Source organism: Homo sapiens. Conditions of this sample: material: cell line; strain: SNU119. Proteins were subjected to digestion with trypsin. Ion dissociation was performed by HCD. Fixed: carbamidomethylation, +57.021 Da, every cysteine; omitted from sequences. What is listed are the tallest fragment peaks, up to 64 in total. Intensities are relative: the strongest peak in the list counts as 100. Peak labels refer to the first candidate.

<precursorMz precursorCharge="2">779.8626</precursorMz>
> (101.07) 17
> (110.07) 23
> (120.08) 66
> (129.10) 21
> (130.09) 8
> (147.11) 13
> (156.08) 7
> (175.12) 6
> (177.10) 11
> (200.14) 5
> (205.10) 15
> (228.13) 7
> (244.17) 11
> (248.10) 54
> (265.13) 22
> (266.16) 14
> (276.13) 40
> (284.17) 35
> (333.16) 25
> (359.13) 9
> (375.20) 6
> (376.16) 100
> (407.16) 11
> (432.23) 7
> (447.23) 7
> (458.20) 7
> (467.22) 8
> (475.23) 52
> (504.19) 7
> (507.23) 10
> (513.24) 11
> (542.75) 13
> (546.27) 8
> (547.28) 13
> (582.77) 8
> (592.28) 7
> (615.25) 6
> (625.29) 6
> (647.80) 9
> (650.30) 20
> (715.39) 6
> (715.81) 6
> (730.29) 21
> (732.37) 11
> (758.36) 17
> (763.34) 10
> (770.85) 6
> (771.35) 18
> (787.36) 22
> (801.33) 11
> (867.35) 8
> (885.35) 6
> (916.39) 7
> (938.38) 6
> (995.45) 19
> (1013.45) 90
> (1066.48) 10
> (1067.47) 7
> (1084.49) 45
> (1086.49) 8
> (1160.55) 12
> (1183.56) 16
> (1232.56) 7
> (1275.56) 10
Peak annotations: 147.11 y1, 284.17 y2, 513.24 y4, 650.30 y5, 787.36 y6, 916.39 y7, 1013.45 y8, 507.23 y8^2, 1084.49 y9, 542.75 y9^2, 1183.56 y10, 592.28 y10^2, 248.10 b2, 376.16 b3, 475.23 b4, 546.27 b5, 1275.56 b11, 129.10 y1-H2O, 130.09 y1-NH3, 266.16 y2-H2O, 995.45 y8-H2O, 1066.48 y9-H2O, 1067.47 y9-NH3, 647.80 y11-NH3^2, 359.13 b3-NH3, 458.20 b4-NH3, 770.85 prec-H2O^2, 771.35 prec-NH3^2, 200.14 int QV-CO, 228.13 int QV, 276.13 int FQ, 375.20 int FQV, 504.19 int HHND, 730.29 int PEHHND, 101.07 immonium Q, 110.07 immonium H, 120.08 immonium F
Proposed peptide: [+43.0058]-GFQVAPEHHNDHK
Confidence: near certain, 99%
Modified residues: carbamylation on the N-terminus
Calculated monoisotopic mass: 1557.7073 Da
From protein: Cytoplasmic aconitate hydratase (ACO1, P21399)
Species: Homo sapiens
Observed mass: 1557.711 Da
Order not fixed by the main ion series: G1-F2, N10-D11